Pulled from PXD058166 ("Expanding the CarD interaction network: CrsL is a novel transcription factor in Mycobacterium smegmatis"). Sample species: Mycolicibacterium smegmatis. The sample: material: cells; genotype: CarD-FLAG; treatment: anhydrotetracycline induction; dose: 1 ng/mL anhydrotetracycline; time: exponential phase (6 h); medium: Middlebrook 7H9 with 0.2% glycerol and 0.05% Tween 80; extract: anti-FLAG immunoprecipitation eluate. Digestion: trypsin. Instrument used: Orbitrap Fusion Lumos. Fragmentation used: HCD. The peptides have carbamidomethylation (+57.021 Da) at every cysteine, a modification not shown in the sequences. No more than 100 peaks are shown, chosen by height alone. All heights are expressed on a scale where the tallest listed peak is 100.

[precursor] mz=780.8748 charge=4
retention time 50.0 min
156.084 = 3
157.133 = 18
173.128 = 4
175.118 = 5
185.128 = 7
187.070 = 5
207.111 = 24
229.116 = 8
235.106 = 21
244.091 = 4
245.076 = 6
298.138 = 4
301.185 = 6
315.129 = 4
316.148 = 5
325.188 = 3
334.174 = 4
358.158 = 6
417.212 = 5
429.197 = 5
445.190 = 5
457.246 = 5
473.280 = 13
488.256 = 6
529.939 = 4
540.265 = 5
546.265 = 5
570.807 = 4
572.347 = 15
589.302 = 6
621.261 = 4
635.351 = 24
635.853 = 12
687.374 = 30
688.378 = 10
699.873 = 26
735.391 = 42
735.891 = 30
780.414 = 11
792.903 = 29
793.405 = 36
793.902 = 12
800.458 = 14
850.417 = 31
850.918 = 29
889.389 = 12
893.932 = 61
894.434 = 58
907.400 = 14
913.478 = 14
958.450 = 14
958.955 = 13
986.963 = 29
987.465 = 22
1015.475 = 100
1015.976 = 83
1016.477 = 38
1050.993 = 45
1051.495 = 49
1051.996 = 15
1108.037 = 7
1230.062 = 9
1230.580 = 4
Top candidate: AYVESIDELAGGESDDAESRLPNLTQGQR
Probability: 99%
Source protein: DNA topoisomerase 1 (topA, A0R5D9) | Taxon: Mycolicibacterium smegmatis | Order not fixed by the main ion series: A1-Y2, E4-E8, S19-L21, P22-L24, Q26-Q28
Ion assignments:
157.133,int(LA-CO)
175.118,y1
185.128,int(LA)
187.070,int(GE)
207.111,a2
229.116,int(VE)
235.106,b2
244.091,int(GGE)
245.076,int(DE)
298.138,int(VES-H2O)
315.129,int(AGGE)
316.148,int(VES)
325.188,int(LPN)
334.174,b3
358.158,int(IDE)
429.197,int(DELA)
445.190,int(ESID)
457.246,y8++
488.256,y4
589.302,y5
635.351,y11++
635.853,y11++ M+1
699.873,y12++
735.391,y13++
735.891,y13++ M+1
792.903,y14++
793.405,y14++ M+1
793.902,y14++ M+2
850.417,y15++
850.918,y15++ M+1
889.389,b8-H2O
893.932,y16++
894.434,y16++ M+1
907.400,b8
913.478,y8
958.450,y17++
958.955,y17++ M+1
986.963,y18++
987.465,y18++ M+1
1015.475,y19++
1015.976,y19++ M+1
1016.477,y19++ M+2
1050.993,y20++
1051.495,y20++ M+1
1051.996,y20++ M+2